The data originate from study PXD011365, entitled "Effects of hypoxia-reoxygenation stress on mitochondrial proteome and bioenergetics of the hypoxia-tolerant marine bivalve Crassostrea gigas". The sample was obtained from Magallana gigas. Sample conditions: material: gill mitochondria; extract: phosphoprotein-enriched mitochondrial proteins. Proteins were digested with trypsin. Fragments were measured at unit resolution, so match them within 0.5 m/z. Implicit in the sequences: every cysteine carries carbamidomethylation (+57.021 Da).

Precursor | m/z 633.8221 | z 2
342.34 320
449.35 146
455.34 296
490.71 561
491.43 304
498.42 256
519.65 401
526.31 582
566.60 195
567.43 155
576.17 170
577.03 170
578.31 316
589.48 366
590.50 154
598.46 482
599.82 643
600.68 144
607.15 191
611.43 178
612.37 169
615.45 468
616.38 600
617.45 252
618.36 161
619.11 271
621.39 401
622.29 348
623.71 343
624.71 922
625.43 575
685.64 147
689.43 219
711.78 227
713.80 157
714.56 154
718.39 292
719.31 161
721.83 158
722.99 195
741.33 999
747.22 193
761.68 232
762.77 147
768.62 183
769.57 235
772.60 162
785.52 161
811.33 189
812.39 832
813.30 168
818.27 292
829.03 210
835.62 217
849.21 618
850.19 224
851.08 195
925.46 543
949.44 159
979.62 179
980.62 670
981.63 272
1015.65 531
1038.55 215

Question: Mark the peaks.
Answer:
449.35  y4
578.31  y5 +E
741.33  y6 +Y
812.39  y7 +A
925.46  y8 +L
1038.55  y9 +I
342.34  b3 +DII
455.34  b4 +L
526.31  b5 +A
689.43  b6 +Y
949.44  b8 +EM
624.71  precursor-H2O^2+
813.30  y7 M+1

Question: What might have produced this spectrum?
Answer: DIILAYEMNGK - very high, 99%

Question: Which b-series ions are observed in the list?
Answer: b3, b4, b5, b6 and b8.

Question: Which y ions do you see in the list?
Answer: y4, y5, y6, y7, y8 and y9.

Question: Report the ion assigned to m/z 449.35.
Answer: Ion: y4. m/z: 449.35. Corresponds to the last 4 residues (MNGK), charge 1+.

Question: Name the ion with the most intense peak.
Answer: m/z 741.33 is assigned as y6, that is, the last 6 residues (YEMNGK), charge 1+.